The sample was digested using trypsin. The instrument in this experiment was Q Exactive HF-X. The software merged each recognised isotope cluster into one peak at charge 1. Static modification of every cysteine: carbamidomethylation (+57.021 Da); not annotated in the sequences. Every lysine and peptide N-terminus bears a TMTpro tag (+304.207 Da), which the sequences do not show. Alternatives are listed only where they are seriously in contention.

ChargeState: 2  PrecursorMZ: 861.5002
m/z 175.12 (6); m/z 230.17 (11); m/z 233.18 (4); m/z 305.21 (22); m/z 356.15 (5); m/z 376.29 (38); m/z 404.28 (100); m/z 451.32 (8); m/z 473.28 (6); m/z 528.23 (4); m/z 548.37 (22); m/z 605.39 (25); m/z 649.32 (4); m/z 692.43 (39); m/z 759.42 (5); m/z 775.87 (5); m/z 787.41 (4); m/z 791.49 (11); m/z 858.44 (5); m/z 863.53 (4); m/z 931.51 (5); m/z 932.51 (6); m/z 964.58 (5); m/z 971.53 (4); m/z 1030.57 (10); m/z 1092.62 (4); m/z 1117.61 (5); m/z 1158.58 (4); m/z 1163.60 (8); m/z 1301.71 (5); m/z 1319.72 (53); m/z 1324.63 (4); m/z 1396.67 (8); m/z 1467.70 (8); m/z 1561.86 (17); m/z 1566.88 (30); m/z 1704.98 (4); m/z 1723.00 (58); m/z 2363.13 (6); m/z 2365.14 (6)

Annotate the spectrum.
404.28 (b1), 692.43 (y4), 376.29 (a1), 605.39 (y3), 548.37 (y2), 305.21 (tag ion), 791.49 (y5), 1030.57 (b7), 451.32 (y1), 473.28 (y7-H2O^2+), 932.51 (b6 isotope), 356.15 (internal PEE), 931.51 (b6), 759.42 (b4), 1117.61 (b8), 1092.62 (y8), 528.23 (internal PEETA)

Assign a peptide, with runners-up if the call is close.
VPEETAVSGPK
ID confidence: very strong, 99%
Competing matches: none

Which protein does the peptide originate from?
TBC1 domain family member 15 (TBC1D17, A0A9F5J0D8), residues 97 to 107.

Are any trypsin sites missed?
Missed cleavages: none.